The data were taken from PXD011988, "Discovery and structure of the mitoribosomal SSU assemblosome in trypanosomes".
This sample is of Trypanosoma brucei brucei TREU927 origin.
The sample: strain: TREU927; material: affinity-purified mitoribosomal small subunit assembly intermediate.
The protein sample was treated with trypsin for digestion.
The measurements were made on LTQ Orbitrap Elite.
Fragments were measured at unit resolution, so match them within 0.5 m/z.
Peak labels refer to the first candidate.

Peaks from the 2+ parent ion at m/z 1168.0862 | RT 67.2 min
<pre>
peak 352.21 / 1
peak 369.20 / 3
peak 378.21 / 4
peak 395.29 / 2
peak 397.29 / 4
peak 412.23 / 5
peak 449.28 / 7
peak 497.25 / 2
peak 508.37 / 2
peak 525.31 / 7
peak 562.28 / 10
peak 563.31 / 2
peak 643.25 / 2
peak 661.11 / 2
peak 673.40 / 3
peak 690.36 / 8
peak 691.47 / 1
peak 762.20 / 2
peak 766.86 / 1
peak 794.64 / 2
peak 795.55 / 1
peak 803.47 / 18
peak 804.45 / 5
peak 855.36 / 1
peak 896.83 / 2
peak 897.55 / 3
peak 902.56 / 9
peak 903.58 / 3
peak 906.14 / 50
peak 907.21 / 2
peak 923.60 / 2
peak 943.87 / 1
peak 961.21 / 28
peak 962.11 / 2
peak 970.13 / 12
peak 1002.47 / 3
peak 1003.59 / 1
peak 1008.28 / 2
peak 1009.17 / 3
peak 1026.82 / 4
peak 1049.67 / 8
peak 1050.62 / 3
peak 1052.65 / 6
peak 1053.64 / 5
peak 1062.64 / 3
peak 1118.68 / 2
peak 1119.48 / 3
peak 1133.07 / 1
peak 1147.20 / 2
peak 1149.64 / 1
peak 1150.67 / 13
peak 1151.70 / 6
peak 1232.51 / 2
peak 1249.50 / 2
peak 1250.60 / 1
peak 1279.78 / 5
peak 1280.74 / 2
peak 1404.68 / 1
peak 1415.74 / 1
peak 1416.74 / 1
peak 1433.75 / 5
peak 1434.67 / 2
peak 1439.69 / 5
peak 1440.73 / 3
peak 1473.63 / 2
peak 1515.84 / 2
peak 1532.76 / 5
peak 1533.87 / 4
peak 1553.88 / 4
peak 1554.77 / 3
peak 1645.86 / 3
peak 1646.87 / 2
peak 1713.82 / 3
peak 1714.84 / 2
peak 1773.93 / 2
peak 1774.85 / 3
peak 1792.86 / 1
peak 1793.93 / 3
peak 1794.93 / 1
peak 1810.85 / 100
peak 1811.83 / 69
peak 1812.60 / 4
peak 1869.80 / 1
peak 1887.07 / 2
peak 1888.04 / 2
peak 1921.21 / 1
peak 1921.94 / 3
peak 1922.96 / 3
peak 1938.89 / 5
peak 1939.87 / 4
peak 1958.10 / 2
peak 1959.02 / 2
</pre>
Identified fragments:
y3 +C[Carbamidomethyl]AK: 378.21
y4 +A: 449.28
y5 +L: 562.28
y6 +Q: 690.36
y7 +L: 803.47
y8 +V: 902.56
y9 +F: 1049.67
y10 +T: 1150.67
y11 +E: 1279.78
y12 +C[Carbamidomethyl]: 1439.69
y13 +N: 1553.88
y14 +C[Carbamidomethyl]: 1713.82
y15 +P: 1810.85
y15²⁺: 906.14
y16 +Q: 1938.89
y16²⁺: 970.13
b4: 397.29
b5 +Q: 525.31
b12: 1433.75
b13 +V: 1532.76
b14 +L: 1645.86
b15 +Q: 1773.93
b17 +LA: 1958.10
y6-NH3: 673.40
y15-H2O: 1792.86
y15-NH3: 1793.93
y16-NH3: 1921.94
y16-H2O²⁺: 961.21
b5-NH3: 508.37
y5 13C: 563.31
y6 13C: 691.47
y7 13C: 804.45
y8 13C: 903.58
y9 13C: 1050.62
y10 13C: 1151.70
y11 13C: 1280.74
b12 13C: 1434.67
y12 13C: 1440.73
b13 13C: 1533.87
y13 13C: 1554.77
b14 13C: 1646.87
y14 13C: 1714.84
b15 13C: 1774.85
y15-NH3 13C: 1794.93
y15 13C: 1811.83
y16-NH3 13C: 1922.96
y16 13C: 1939.87
b17 13C: 1959.02
Peptide: VLAIQPC[Carbamidomethyl]NC[Carbamidomethyl]ETFVLQLAC[Carbamidomethyl]AK (prob. 99%)
Formula: C101H167N27O30S3 | Calculated mass: 2334.1534 Da | Error: +1.9 ppm | Intensity explained: 83% | Source protein: AMP-dependent synthetase/ligase domain-containing protein (Tb06.4M18.120, Q584V5) | Protein's organism: Trypanosoma brucei | Order not shown by the fragments: V1-I4, C18-K20